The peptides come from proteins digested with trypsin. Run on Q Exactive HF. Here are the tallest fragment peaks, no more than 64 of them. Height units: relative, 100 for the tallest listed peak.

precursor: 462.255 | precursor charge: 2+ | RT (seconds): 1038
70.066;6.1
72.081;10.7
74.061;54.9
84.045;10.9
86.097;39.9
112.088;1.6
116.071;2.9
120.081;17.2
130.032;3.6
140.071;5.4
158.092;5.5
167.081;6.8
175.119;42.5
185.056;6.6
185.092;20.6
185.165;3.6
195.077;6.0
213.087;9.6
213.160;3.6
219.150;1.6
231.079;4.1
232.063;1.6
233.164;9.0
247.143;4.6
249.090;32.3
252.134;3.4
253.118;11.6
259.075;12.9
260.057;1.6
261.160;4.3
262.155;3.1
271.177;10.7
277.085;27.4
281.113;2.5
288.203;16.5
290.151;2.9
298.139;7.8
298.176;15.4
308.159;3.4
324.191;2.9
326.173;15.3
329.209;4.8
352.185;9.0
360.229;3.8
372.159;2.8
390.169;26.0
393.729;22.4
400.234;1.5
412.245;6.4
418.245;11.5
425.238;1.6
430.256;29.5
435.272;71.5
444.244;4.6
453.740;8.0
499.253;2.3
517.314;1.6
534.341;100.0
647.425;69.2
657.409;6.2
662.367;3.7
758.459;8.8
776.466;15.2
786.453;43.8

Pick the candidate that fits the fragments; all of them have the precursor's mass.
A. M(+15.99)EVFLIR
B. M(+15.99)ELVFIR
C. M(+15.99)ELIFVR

B (M(+15.99)ELVFIR).

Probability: 99%
Identified fragments:
mz,ion
72.081,Imm-V
84.045,Imm-E-H2O
86.097,Imm-L/I
112.088,Imm-R-NH3
120.081,Imm-F
158.092,y1-NH3
175.119,y1
185.165,internal-LV-CO
213.087,b2-CH4SO
213.160,internal-LV
219.150,internal-VF-CO
233.164,internal-FI-CO
247.143,internal-VF
249.090,a2
259.075,b2-H2O
261.160,internal-FI
271.177,y2-NH3
277.085,b2
288.203,y2
326.173,b3-CH4SO
360.229,internal-LVF
372.159,b3-H2O
390.169,b3
418.245,y3-NH3
425.238,b4-CH4SO
430.256,p-CH4SO++
435.272,y3
453.740,p-NH3++
517.314,y4-NH3
534.341,y4
647.425,y5
758.459,y6-H2O
776.466,y6